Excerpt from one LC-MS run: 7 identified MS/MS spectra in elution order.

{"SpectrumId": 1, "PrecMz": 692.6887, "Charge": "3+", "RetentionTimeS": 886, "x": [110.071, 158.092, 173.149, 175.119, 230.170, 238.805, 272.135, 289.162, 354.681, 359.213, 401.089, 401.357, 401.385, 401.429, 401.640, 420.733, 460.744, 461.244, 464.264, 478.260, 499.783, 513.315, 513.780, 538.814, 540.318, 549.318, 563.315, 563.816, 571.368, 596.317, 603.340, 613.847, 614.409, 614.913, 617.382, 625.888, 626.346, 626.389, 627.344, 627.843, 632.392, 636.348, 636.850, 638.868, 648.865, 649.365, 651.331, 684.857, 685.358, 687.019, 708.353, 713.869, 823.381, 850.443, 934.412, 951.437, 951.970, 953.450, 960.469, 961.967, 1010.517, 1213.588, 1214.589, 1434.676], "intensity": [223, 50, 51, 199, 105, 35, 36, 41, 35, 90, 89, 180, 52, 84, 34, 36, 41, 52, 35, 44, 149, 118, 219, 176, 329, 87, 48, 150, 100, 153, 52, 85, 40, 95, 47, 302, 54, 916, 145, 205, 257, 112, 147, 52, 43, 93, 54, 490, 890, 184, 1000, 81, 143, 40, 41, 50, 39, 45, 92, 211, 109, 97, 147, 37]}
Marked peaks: Imm-H = 110.071, y1-17 = 158.092, y1 = 175.119, tag ion = 230.170, y2-17 = 272.135, y2 = 289.162, y7^2 = 354.681, b1 = 359.213, b7^2 = 478.260, b8^2 = 513.780, b9^2 = 563.315, b3-17 = 626.346, b10^2 = 627.344, b10^2 iso1 = 627.843, y6 = 651.331, b11^2 = 684.857, p-17^3 = 687.019, y7 = 708.353, y8 = 823.381, y9-17 = 934.412, y9 = 951.437
Matches:
- [+229.1629]-EQRPGSAAVQN[+0.9840]GPAGHNR - 99%
Intensity explained: 37%; Protein's organism: Rattus norvegicus

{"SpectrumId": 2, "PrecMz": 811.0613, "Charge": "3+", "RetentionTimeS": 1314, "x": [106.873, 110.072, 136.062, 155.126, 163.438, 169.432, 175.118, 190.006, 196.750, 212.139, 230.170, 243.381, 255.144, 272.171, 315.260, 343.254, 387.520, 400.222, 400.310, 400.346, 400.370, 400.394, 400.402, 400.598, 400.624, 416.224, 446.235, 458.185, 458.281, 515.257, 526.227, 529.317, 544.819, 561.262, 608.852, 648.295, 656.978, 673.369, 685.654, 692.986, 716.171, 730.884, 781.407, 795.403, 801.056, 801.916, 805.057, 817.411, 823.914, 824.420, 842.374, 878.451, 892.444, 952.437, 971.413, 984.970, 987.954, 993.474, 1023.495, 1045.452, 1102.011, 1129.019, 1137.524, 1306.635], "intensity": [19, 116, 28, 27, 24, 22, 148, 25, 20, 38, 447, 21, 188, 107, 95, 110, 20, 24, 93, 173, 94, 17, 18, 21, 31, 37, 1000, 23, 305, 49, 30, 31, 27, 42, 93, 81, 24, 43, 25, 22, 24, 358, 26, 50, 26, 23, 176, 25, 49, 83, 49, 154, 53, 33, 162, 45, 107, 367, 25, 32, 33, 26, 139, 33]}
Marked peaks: Imm-H = 110.072, y1 = 175.118, tag ion = 230.170, y2-17 = 255.144, y2 = 272.171, a1 = 315.260, b1 = 343.254, y4 = 446.235, b2 = 458.281, b3 = 529.317, y5 = 561.262, b7^2 = 608.852, y6 = 648.295, b8^2 = 673.369, b9^2 = 730.884, b10^2 = 795.403, p-18^3 = 805.057, b11^2 = 823.914, b11^2 iso1 = 824.420, y8 = 842.374, b12^2 = 892.444, y9 = 971.413, b14-17^2 = 984.970, b14^2 = 993.474
Matches:
- [+229.1629]-IDASK[+229.1629]NEEDEGHSN[+0.9840]SSPR - 99%
Intensity explained: 72%; Protein's organism: Rattus norvegicus

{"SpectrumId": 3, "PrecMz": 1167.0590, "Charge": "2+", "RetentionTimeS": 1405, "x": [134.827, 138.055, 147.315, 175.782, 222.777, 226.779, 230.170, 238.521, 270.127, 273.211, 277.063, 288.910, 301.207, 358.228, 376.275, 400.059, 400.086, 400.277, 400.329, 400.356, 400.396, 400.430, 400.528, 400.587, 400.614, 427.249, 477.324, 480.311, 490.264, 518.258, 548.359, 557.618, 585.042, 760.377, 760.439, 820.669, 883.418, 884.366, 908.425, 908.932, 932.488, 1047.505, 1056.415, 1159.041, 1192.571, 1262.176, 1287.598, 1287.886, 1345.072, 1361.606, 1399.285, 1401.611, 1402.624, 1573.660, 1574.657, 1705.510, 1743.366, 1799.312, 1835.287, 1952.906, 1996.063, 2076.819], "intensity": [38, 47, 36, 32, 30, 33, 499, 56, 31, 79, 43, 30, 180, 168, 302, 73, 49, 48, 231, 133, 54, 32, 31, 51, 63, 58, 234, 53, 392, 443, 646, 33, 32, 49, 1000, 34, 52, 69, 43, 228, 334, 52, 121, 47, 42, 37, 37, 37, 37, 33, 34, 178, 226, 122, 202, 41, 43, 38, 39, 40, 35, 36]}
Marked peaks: tag ion = 230.170, a1 = 273.211, b1 = 301.207, b2 = 358.228, y1 = 376.275, y2 = 477.324, a3 = 490.264, b3 = 518.258, y3 = 548.359, y5 = 760.439, b7 = 883.418, y17^2 = 908.425, y7 = 932.488, y8 = 1047.505, b13 = 1401.611, b13 iso1 = 1402.624, b15 = 1573.660, b15 iso1 = 1574.657
Matches:
- [+229.1629]-AGC[+57.0215]PPGNSTAGSN[+0.9840]GDPDATK[+229.1629] - 98%
Intensity explained: 68%

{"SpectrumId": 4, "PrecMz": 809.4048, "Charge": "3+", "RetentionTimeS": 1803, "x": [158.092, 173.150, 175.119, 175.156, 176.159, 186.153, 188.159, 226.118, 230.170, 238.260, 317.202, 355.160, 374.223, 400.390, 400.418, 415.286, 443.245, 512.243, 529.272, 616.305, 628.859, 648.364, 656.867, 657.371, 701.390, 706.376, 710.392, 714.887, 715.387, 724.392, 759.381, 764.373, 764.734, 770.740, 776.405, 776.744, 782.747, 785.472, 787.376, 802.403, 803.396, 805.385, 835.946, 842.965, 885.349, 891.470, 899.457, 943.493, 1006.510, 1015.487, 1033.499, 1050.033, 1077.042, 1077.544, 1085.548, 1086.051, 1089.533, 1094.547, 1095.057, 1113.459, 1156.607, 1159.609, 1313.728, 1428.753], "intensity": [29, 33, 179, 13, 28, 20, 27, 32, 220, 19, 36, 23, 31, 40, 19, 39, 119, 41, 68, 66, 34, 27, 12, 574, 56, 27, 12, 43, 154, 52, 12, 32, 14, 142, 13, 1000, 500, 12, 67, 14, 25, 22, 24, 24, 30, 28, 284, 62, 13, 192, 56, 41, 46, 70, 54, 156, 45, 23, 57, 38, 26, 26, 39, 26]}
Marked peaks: y1-17 = 158.092, y1 = 175.119, int PQ = 226.118, tag ion = 230.170, b1 = 317.202, int PQE = 355.160, b2 = 374.223, int GK[+229.1629] = 415.286, b3-98 = 443.245, y4-17 = 512.243, y4 = 529.272, y5 = 616.305, y9^2 = 628.859, y10-18^2 = 648.364, y10^2 = 657.371, y11-17^2 = 706.376, y11^2 = 714.887, b10^2 = 764.373, p-98^3 = 776.744, b6-98 = 787.376, y7 = 802.403, p-18^3 = 803.396, y13^2 = 835.946, b6 = 885.349, y14-17^2 = 891.470, y8 = 899.457, y15^2 = 943.493, y17-98^2 = 1006.510, b8-98 = 1015.487, b17-98^2 = 1077.544, b8 = 1113.459, y10 = 1313.728, y11 = 1428.753
Matches:
- [+229.1629]-SGS[+79.9663]SQELDGK[+229.1629]PSVSPQER - 95%
Intensity explained: 67%; Protein's organism: Rattus norvegicus

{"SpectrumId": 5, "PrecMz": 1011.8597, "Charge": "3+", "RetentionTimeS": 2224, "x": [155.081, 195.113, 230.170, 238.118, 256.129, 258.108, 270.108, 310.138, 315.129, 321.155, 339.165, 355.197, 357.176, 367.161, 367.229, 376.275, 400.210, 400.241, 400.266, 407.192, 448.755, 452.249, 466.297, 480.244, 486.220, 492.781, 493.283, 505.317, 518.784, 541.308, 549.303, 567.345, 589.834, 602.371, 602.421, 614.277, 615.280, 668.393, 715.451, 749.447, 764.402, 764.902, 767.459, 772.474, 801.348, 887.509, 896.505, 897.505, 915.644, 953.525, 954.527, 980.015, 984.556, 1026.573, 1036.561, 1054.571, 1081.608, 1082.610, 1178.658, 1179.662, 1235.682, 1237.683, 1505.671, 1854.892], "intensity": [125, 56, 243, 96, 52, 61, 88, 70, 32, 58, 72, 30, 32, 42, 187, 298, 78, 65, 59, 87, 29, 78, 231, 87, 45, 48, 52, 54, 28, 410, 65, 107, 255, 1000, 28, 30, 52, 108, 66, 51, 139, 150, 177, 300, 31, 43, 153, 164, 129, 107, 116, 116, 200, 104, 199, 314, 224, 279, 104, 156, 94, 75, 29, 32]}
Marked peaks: int PG = 155.081, int PP = 195.113, tag ion = 230.170, int GTP-18 = 238.118, int GTP = 256.129, int EQ = 258.108, int PDG = 270.108, int PPD = 310.138, int QEG = 315.129, int TPGT = 357.176, int PPDG = 367.161, b1 = 367.229, y1 = 376.275, int PPPD = 407.192, b6^2 = 448.755, b2 = 466.297, int PPDGL = 480.244, int PGTTE = 486.220, y7^2 = 492.781, y7^2 iso1 = 493.283, y2 = 505.317, b8-18^2 = 518.784, y8^2 = 541.308, b3 = 567.345, y9^2 = 589.834, y3 = 602.371, int PGTTEQ = 614.277, int PGTTEQ iso1 = 615.280, b4 = 668.393, y4 = 715.451, b5-18 = 749.447, b5 = 767.459, y5 = 772.474, y6 = 887.509, b6 = 896.505, b6 iso1 = 897.505, b7 = 953.525, b7 iso1 = 954.527, y7 = 984.556, a8 = 1026.573, b8-18 = 1036.561, b8 = 1054.571, y8 = 1081.608, y8 iso1 = 1082.610, y9 = 1178.658, y9 iso1 = 1179.662, y10 = 1235.682
Matches:
- [+229.1629]-HVTTVEGTPGTTEQEGPPPDGLPEK[+229.1629] isolated at M+2 - 90%
- [+229.1629]-HVTTVEGTPGTTEQ[+0.9840]EGPPPDGLPEK[+229.1629] isolated at M+1 - 5%
The 1 Da shift has two readings: isotope or deamidation.
Intensity explained: 85%; Protein's organism: Rattus norvegicus

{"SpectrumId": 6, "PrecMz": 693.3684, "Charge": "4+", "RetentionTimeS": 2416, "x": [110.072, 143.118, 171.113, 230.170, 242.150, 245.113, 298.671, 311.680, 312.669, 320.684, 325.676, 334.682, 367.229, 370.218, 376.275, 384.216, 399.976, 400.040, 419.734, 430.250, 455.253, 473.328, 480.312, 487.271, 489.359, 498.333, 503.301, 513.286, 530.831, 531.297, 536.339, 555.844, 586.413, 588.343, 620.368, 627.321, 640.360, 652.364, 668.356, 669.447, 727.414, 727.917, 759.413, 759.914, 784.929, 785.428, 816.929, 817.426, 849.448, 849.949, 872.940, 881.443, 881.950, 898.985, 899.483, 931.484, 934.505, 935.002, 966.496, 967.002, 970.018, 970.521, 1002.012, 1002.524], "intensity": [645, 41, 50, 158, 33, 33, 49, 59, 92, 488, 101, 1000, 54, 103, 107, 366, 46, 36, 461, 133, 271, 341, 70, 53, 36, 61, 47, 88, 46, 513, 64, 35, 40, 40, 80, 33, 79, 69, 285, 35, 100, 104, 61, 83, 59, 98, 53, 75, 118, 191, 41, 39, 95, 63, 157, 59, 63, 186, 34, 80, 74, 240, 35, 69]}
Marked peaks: Imm-H = 110.072, int VA-28 = 143.118, int VA = 171.113, tag ion = 230.170, int VAA = 242.150, b4-18^2 = 325.676, b4^2 = 334.682, y4^2 = 367.229, y1 = 376.275, b5^2 = 384.216, b6^2 = 419.734, b2 = 430.250, b7^2 = 455.253, y2 = 473.328, a3 = 503.301, b3-18 = 513.286, b3 = 531.297, y3 = 586.413, y9-64^2 = 620.368, a4 = 640.360, y9^2 = 652.364, b4 = 668.356, y4-64 = 669.447, y11-64^2 = 727.414, y11-64^2 iso1 = 727.917, y11^2 = 759.413, y11^2 iso1 = 759.914, y12-64^2 = 784.929, y12-64^2 iso1 = 785.428, y12^2 = 816.929, y12^2 iso1 = 817.426, y13-64^2 = 849.448, y13-64^2 iso1 = 849.949, y13-17^2 = 872.940, y13^2 = 881.443, y13^2 iso1 = 881.950, y15-64^2 = 934.505, y15-64^2 iso1 = 935.002, y15^2 = 966.496, y15^2 iso1 = 967.002, y16-64^2 = 970.018, y16-64^2 iso1 = 970.521, y16^2 = 1002.012
Matches:
- [+229.1629]-EATHVAAVEDVDEDRAVM[+15.9949]IPK[+229.1629] isolated at M+1 - 99%
Intensity explained: 80%

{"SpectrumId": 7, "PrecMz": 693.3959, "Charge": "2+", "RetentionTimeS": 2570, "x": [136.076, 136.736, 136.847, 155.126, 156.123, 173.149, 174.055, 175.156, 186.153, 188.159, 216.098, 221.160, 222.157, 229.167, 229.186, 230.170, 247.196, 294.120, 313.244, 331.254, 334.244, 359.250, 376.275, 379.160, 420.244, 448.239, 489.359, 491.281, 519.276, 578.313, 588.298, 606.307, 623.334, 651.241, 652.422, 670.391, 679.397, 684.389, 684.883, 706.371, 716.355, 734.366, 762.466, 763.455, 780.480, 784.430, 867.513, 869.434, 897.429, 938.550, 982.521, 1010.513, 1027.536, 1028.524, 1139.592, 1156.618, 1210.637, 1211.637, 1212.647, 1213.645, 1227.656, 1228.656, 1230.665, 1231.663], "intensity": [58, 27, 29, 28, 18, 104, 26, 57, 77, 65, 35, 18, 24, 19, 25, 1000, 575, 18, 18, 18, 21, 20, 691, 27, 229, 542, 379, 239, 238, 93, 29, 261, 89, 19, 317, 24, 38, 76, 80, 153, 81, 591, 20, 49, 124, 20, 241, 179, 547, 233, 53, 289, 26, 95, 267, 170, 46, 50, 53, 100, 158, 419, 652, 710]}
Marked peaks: Imm-Y = 136.076, int SQ = 216.098, tag ion = 230.170, y1-17 = 359.250, y1 = 376.275, int SQY = 379.160, a1 = 420.244, b1 = 448.239, y2 = 489.359, a2 = 491.281, b2 = 519.276, a3 = 578.313, b3-18 = 588.298, b3 = 606.307, y3 = 652.422, p-18^2 = 684.389, p-17^2 = 684.883, a4 = 706.371, b4-18 = 716.355, b4 = 734.366, y4-18 = 762.466, y4-17 = 763.455, y4 = 780.480, y5 = 867.513, a5 = 869.434, b5 = 897.429, y6 = 938.550, a6 = 982.521, b6 = 1010.513
Matches:
- [+229.1629]-W[+31.9898]ASQYLK[+229.1629] - 90%
Intensity explained: 63%; Protein's organism: Rattus norvegicus

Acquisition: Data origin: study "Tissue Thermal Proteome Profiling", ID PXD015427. The biological material was derived from Rattus norvegicus. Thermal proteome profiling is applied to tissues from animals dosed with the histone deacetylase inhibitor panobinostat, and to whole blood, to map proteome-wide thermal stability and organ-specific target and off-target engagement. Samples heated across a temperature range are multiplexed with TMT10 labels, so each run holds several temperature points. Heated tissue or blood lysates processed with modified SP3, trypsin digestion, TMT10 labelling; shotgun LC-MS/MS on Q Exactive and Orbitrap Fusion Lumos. For digestion, trypsin was used. Spectra were acquired by HCD fragmentation.